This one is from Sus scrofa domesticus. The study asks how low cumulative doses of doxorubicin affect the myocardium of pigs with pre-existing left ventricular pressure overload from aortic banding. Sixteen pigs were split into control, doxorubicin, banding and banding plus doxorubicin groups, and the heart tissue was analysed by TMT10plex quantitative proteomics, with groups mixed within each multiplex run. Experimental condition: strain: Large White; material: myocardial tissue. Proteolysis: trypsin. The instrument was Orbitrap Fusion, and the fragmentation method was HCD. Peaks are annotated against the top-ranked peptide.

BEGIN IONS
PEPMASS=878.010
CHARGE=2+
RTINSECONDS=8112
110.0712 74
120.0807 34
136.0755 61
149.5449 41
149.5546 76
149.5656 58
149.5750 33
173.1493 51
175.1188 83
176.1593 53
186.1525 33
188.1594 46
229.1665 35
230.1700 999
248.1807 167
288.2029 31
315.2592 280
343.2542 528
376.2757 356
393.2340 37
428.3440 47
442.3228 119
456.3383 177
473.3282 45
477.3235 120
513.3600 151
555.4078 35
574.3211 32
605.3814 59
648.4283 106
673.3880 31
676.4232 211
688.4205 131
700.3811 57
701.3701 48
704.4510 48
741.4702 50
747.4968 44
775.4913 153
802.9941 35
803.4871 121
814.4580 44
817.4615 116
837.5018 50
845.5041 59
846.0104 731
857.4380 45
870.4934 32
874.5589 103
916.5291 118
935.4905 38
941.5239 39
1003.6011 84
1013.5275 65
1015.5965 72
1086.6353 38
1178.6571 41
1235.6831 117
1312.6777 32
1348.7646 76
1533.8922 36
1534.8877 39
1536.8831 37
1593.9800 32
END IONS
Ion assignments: 230.17 is tag ion; 846.01 is prec-CH4SO(2+); 343.25 is b1; 376.28 is y1; 315.26 is a1; 676.42 is b4; 456.34 is b2; 775.49 is b5; 513.36 is b3; 688.42 is y4-CH4SO; 477.32 is y2; 916.53 is y6-CH4SO; 1235.68 is y9-CH4SO; 817.46 is y5-CH4SO; 648.43 is a4; 874.56 is b6; 1003.60 is b7; 1348.76 is y10-CH4SO; 1015.60 is y7-CH4SO; 136.08 is immonium Y; 605.38 is y3; 428.34 is a2; 747.50 is a5; 1178.66 is y8-CH4SO; 1086.64 is b8-CH4SO
Rank 1: (+229.16)-IIGYVVEM(+15.99)QTK(+229.16)
Confidence: high, 99%
Modifications: a TMT 6/10/11-plex tag on the N-terminus, oxidation on M8 and a TMT 6/10/11-plex tag on K11
Share of listed intensity explained: 71%
Residues whose order the peaks leave open: none